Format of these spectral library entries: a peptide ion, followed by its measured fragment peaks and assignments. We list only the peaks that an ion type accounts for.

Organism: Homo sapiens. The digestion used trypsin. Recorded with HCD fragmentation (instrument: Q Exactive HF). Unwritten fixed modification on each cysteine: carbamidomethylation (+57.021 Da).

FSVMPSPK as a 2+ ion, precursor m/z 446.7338
104.053  11 = immonium M
120.081  100 = immonium F
129.102  9 = y1-H2O
130.086  5 = y1-NH3
147.112  5 = y1
207.113  18 = a2
217.098  4 = b2-H2O
226.156  5 = y2-H2O
235.108  10 = b2
244.165  24 = y2
316.166  5 = b3-H2O
331.198  4 = y3
410.237  10 = y4-H2O
428.250  20 = y4
559.290  12 = y5
658.360  11 = y6
745.392  15 = y7
How sure: 99%

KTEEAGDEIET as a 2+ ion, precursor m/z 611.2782
102.055  48 = y1-H2O
120.066  56 = y1
129.066  4 = int. AG
215.139  5 = int. EI-CO
230.150  4 = b2
231.097  100 = y2-H2O
243.133  12 = int. EI
244.091  3 = int. AGD
245.075  4 = int. DE
249.107  10 = y2
302.099  6 = int. GDE
341.179  3 = b3-H2O
344.178  5 = y3-H2O
359.193  3 = b3
360.141  3 = int. TEE
373.135  6 = int. EAGD
415.184  3 = int. GDEI
488.233  7 = b4
559.272  8 = b5
616.290  4 = b6
713.311  5 = b7-H2O
731.323  19 = b7
842.352  9 = b8-H2O
860.362  74 = b8
955.442  13 = b9-H2O
973.446  46 = b9
1102.498  15 = b10
How sure: 99%

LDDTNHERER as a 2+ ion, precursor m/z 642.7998
102.055  8 = immonium E
110.072  19 = immonium H
112.087  8 = immonium R-NH3
157.108  6 = y1-H2O
175.119  80 = y1
201.122  7 = a2
304.162  7 = y2
363.688  7 = y5++
412.191  6 = y6-NH3++
460.262  14 = y3
462.228  7 = y7-H2O++
462.721  12 = y7-NH3++
471.230  100 = y7++
520.231  25 = y8-NH3++
528.744  86 = y8++
572.276  9 = y4-NH3
577.746  11 = y9-NH3++
586.258  8 = y9++
633.805  23 = prec-H2O++
634.288  64 = prec-NH3++
696.292  13 = b6
825.329  7 = b7
941.467  13 = y7
1110.485  12 = b9
How sure: 99%